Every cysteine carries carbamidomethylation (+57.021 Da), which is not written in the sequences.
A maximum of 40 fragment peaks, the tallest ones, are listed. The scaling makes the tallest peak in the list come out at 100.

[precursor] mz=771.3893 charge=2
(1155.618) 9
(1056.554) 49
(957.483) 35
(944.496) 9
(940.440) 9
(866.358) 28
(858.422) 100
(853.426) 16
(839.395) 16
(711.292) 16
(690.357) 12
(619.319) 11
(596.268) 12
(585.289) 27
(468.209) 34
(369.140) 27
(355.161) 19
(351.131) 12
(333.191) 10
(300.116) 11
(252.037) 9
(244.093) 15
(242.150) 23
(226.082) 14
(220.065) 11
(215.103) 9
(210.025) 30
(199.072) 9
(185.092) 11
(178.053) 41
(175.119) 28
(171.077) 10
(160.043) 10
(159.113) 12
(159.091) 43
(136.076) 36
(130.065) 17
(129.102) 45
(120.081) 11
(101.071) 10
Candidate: DPSSVVVPASWGQGR
ID confidence: probable
PTMs: none
Precursor error: +0.4 ppm
Explained intensity: 45%
Order not shown by the fragments: D1-S3, P8-G14
Explained peaks:
(1155.618) 9 y_11+
(1056.554) 49 y_10+
(957.483) 35 y_9+
(944.496) 9 n/a
(940.440) 9 n/a
(866.358) 28 n/a
(858.422) 100 y_8+
(853.426) 16 n/a
(839.395) 16 n/a
(711.292) 16 n/a
(690.357) 12 n/a
(619.319) 11 n/a
(596.268) 12 n/a
(585.289) 27 b_6+
(468.209) 34 b_5-H2O+
(369.140) 27 b_4-H2O+
(355.161) 19 n/a
(351.131) 12 n/a
(333.191) 10 n/a
(300.116) 11 b_3+
(252.037) 9 n/a
(244.093) 15 n/a
(242.150) 23 n/a
(226.082) 14 n/a
(220.065) 11 n/a
(215.103) 9 n/a
(210.025) 30 n/a
(199.072) 9 n/a
(185.092) 11 a_2+
(178.053) 41 n/a
(175.119) 28 y_1+
(171.077) 10 n/a
(160.043) 10 n/a
(159.113) 12 n/a
(159.091) 43 immonium W
(136.076) 36 n/a
(130.065) 17 n/a
(129.102) 45 n/a
(120.081) 11 n/a
(101.071) 10 immonium Q

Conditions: Enzymatic digestion was performed using trypsin. What were the spectra measured on? Orbitrap Fusion. Processing: isotope clusters collapsed and converted to charge 1; other peaks left as measured.